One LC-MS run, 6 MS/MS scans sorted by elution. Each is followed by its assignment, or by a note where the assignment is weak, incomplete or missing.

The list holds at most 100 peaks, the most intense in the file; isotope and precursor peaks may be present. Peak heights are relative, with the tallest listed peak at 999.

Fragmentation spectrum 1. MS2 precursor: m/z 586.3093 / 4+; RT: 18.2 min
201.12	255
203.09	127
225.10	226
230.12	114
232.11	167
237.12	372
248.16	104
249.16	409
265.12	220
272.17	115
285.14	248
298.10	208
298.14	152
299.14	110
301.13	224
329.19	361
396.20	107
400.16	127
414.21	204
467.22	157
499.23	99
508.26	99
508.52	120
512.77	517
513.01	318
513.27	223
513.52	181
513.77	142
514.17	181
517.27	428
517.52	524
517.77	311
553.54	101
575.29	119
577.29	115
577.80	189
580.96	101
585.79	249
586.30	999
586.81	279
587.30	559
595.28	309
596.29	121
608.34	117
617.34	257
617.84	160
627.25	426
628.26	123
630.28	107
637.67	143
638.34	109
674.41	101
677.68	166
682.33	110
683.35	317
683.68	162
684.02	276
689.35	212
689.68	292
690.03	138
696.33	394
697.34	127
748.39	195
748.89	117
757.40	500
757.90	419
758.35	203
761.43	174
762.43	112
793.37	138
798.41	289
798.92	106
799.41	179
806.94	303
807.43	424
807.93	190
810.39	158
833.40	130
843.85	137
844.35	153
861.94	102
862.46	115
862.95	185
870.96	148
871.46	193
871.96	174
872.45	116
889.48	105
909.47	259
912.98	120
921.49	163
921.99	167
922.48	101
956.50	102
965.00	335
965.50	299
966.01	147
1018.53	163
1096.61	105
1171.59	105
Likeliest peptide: LYHSTQVSVRPLQHTQYER
Conf.: very high
Annotated peaks: 249.16 [a2]; 396.20 [b3-H2O]; 414.21 [b3]; 467.22 [y3]; 508.26 [b9++]; 517.27 [y17++++]; 517.52 [y17++++ M+1]; 517.77 [y17++++ M+2]; 577.29 [y9-H2O++]; 577.80 [b10-NH3++]; 595.28 [y4]; 596.29 [y4 M+1]; 689.35 [y17+++]; 689.68 [y17+++ M+1]; 690.03 [y17+++ M+2]; 696.33 [y5]; 697.34 [y5 M+1]; 748.39 [y12-H2O++]; 748.89 [y12-H2O++ M+1]; 757.40 [y12++]; 757.90 [y12++ M+1]; 798.41 [y13-NH3++]; 806.94 [y13++]; 833.40 [y6]; 870.96 [y14++]; 871.46 [y14++ M+1]; 871.96 [y14++ M+2]; 912.98 [y15-NH3++]; 921.49 [y15++]; 921.99 [y15++ M+1]; 922.48 [y15++ M+2]; 965.00 [y16++]; 965.50 [y16++ M+1]; 966.01 [y16++ M+2]; 1171.59 [y9]

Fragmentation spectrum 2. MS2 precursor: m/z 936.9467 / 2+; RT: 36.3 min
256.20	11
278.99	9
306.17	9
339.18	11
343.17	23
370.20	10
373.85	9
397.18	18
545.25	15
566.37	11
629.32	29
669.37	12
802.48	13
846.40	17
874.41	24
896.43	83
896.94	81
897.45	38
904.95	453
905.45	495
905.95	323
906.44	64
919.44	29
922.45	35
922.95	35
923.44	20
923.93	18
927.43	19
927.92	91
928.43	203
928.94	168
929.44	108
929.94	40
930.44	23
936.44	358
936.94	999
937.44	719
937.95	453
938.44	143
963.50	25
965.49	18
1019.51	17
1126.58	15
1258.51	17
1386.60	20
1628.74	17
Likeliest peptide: RGEAM[+15.9949]WYGYQQLQAR
Conf.: moderate
Next best: RGEAMW[+15.9949]YGYQQLQAR, very low
The doubt is over which residue is modified.
Annotated peaks for the first candidate: 343.17 [b3]; 397.18 [b4-NH3]; 904.95 [prec-CH4SO++]; 905.45 [prec-CH4SO++ M+1]; 905.95 [prec-CH4SO++ M+2]; 906.44 [prec-CH4SO++ M+3]; 927.92 [prec-H2O++]; 928.43 [prec-NH3++]; 928.94 [prec-NH3++ M+1]; 929.44 [prec-NH3++ M+2]; 929.94 [prec-NH3++ M+3]; 936.94 [prec++]; 937.44 [prec++ M+1]; 937.95 [prec++ M+2]; 938.44 [prec++ M+3]; 963.50 [y8]; 1126.58 [y9]; 1258.51 [b10]; 1386.60 [b11]

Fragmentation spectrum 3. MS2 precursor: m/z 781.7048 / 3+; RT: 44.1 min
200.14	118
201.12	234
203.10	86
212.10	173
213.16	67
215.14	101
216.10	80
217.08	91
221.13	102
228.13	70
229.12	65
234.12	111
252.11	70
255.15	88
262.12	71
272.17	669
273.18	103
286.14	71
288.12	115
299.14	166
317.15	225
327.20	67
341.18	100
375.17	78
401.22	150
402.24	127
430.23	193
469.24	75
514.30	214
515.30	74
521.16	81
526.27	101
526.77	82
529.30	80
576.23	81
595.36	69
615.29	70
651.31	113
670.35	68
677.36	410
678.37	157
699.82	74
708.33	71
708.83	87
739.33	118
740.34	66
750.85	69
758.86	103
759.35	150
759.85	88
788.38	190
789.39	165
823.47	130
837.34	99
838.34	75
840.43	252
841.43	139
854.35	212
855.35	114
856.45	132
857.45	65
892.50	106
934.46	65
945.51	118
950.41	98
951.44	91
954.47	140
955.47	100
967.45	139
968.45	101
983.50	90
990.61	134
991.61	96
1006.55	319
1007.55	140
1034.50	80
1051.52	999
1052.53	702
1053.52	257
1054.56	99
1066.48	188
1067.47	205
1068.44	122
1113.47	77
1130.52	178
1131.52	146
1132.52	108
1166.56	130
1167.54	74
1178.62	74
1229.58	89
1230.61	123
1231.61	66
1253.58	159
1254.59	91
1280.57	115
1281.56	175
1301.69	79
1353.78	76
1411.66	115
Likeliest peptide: TTNIVATAC[+57.0215]GTSDPNYYLEPR
Conf.: very high
Annotated peaks: 203.10 [b2]; 255.15 [y2-NH3]; 272.17 [y2]; 273.18 [y2 M+1]; 299.14 [b3-H2O]; 317.15 [b3]; 327.20 [int NIV]; 375.17 [int PNY]; 401.22 [y3]; 402.24 [a4]; 430.23 [b4]; 514.30 [y4]; 515.30 [y4 M+1]; 526.27 [y8++]; 526.77 [y8++ M+1]; 529.30 [b5]; 651.31 [int PNYYL]; 677.36 [y5]; 678.37 [y5 M+1]; 840.43 [y6]; 841.43 [y6 M+1]; 954.47 [y7]; 955.47 [y7 M+1]; 1034.50 [y8-NH3]; 1051.52 [y8]; 1052.53 [y8 M+1]; 1053.52 [y8 M+2]; 1166.56 [y9]; 1253.58 [y10]; 1254.59 [y10 M+1]; 1411.66 [y12]

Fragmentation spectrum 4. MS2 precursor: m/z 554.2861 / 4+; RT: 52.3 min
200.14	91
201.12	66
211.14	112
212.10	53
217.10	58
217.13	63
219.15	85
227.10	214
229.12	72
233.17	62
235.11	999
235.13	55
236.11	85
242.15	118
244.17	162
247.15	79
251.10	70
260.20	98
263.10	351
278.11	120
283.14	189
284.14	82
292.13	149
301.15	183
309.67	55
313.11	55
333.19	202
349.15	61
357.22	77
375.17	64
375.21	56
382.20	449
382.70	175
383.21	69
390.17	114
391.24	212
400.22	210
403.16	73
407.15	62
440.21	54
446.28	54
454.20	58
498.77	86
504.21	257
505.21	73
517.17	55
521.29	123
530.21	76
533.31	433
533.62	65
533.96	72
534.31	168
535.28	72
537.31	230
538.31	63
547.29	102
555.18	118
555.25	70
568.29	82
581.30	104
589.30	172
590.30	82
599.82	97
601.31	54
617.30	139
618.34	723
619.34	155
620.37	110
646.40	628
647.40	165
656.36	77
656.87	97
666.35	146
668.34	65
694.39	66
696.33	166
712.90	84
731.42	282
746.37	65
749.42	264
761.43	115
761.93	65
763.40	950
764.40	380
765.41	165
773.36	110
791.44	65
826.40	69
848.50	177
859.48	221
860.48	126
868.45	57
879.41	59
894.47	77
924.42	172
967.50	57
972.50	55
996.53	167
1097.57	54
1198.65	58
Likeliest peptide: ATQVFLDNTYQGIPEYNIK
Conf.: high
Annotated peaks: 260.20 [y2]; 283.14 [b3-H2O]; 301.15 [b3]; 349.15 [int YQG]; 357.22 [y3-NH3]; 382.20 [y6++]; 382.70 [y6++ M+1]; 383.21 [y6++ M+2]; 390.17 [int PEY]; 400.22 [b4]; 407.15 [int EYN]; 504.21 [int PEYN]; 505.21 [int PEYN M+1]; 537.31 [y4]; 538.31 [y4 M+1]; 547.29 [b5]; 617.30 [int PEYNI]; 666.35 [y5]; 746.37 [y6-NH3]; 763.40 [y6]; 764.40 [y6 M+1]; 765.41 [y6 M+2]

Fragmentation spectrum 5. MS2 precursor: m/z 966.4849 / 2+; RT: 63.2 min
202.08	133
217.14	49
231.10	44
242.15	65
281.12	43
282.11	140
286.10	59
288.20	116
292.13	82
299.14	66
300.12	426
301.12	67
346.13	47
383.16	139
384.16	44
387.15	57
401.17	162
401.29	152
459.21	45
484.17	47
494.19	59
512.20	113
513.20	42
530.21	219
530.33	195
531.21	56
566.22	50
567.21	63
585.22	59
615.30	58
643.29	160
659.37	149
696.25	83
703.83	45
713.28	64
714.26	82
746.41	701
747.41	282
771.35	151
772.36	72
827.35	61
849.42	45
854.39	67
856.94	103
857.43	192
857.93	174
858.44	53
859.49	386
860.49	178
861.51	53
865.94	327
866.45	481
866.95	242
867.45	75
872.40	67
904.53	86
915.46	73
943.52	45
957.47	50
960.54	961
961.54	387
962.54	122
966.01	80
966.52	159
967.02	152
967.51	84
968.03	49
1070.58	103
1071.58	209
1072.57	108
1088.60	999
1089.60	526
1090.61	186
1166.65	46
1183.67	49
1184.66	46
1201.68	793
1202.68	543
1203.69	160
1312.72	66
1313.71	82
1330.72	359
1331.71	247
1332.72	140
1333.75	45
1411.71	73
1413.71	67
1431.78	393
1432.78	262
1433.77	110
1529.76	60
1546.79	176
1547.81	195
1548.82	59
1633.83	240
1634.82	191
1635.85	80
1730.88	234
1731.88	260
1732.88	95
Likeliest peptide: NSPSDTELQTLSEELLR
Conf.: very high
Annotated peaks: 202.08 [b2]; 231.10 [int TE]; 242.15 [int LQ]; 281.12 [b3-H2O]; 282.11 [b3-NH3]; 288.20 [y2]; 299.14 [b3]; 300.12 [int PSD]; 301.12 [int PSD M+1]; 346.13 [int DTE]; 387.15 [int SPSD]; 401.17 [int PSDT]; 401.29 [y3]; 459.21 [int DTEL]; 484.17 [b5-NH3]; 530.21 [int PSDTE]; 530.33 [y4]; 531.21 [int PSDTE M+1]; 585.22 [b6-NH3]; 643.29 [int PSDTEL]; 659.37 [y5]; 713.28 [b7-H2O]; 714.26 [b7-NH3]; 746.41 [y6]; 747.41 [y6 M+1]; 827.35 [b8-NH3]; 856.94 [y15-H2O++]; 857.43 [y15-NH3++]; 857.93 [y15-NH3++ M+1]; 858.44 [y15-NH3++ M+2]; 859.49 [y7]; 860.49 [y7 M+1]; 865.94 [y15++]; 866.45 [y15++ M+1]; 866.95 [y15++ M+2]; 867.45 [y15++ M+3]; 957.47 [prec-H2O++]; 960.54 [y8]; 961.54 [y8 M+1]; 962.54 [y8 M+2]; 1070.58 [y9-H2O]; 1071.58 [y9-NH3]; 1072.57 [y9-NH3 M+1]; 1088.60 [y9]; 1089.60 [y9 M+1]; 1090.61 [y9 M+2]; 1183.67 [y10-H2O]; 1201.68 [y10]; 1202.68 [y10 M+1]; 1203.69 [y10 M+2]; 1312.72 [y11-H2O]; 1313.71 [y11-H2O M+1]; 1330.72 [y11]; 1431.78 [y12]; 1432.78 [y12 M+1]; 1433.77 [y12 M+2]; 1529.76 [y13-NH3]; 1546.79 [y13]; 1633.83 [y14]; 1634.82 [y14 M+1]; 1730.88 [y15]; 1731.88 [y15 M+1]; 1732.88 [y15 M+2]

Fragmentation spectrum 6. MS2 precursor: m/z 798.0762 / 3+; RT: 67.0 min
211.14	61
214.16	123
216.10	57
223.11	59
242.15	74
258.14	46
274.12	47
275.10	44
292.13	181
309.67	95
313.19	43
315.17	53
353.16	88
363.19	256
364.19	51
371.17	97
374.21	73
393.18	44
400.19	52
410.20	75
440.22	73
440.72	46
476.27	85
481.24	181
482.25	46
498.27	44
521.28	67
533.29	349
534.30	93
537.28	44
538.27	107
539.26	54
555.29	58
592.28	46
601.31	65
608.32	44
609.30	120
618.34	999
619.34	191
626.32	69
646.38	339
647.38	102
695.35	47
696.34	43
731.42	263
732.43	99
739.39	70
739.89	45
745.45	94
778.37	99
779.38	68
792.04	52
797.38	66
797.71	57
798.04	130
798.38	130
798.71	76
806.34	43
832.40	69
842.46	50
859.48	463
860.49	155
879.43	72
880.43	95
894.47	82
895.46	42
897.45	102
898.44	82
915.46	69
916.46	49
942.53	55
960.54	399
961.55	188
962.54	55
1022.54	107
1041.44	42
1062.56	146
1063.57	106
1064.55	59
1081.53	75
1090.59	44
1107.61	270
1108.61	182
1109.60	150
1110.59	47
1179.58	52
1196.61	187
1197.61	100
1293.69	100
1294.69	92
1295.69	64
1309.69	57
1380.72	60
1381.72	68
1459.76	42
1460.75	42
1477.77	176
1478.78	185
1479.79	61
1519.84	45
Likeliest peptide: QLANAGASTTPSWFTNVLGLSEK
Conf.: very high
Annotated peaks: 214.16 [a2]; 216.10 [int TN]; 242.15 [b2]; 258.14 [y2-H2O]; 274.12 [int SW]; 313.19 [b3]; 315.17 [int TNV]; 353.16 [int PSW-H2O]; 363.19 [y3]; 364.19 [y3 M+1]; 371.17 [int PSW]; 410.20 [b4-NH3]; 476.27 [y4]; 481.24 [b5-NH3]; 482.25 [b5-NH3 M+1]; 498.27 [b5]; 533.29 [y5]; 534.30 [y5 M+1]; 537.28 [b6-H2O]; 538.27 [b6-NH3]; 555.29 [b6]; 608.32 [b7-H2O]; 609.30 [b7-NH3]; 626.32 [b7]; 646.38 [y6]; 647.38 [y6 M+1]; 695.35 [b8-H2O]; 696.34 [b8-NH3]; 739.39 [y13++]; 739.89 [y13++ M+1]; 745.45 [y7]; 842.46 [y8-NH3]; 859.48 [y8]; 860.49 [y8 M+1]; 897.45 [b10-H2O]; 898.44 [b10-NH3]; 915.46 [b10]; 942.53 [y9-H2O]; 960.54 [y9]; 961.55 [y9 M+1]; 962.54 [y9 M+2]; 1081.53 [b12-H2O]; 1090.59 [y10-NH3]; 1107.61 [y10]; 1108.61 [y10 M+1]; 1196.61 [prec++]; 1293.69 [y11]; 1294.69 [y11 M+1]; 1295.69 [y11 M+2]; 1380.72 [y12]; 1381.72 [y12 M+1]; 1459.76 [y13-H2O]; 1460.75 [y13-NH3]; 1477.77 [y13]; 1478.78 [y13 M+1]; 1479.79 [y13 M+2]

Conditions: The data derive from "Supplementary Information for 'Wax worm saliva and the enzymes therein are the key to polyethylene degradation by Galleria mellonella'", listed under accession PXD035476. Source species: Galleria mellonella. Sample conditions: material: saliva; time: larva; medium: beeswax. The digestion used trypsin. Instrument | Q Exactive HF.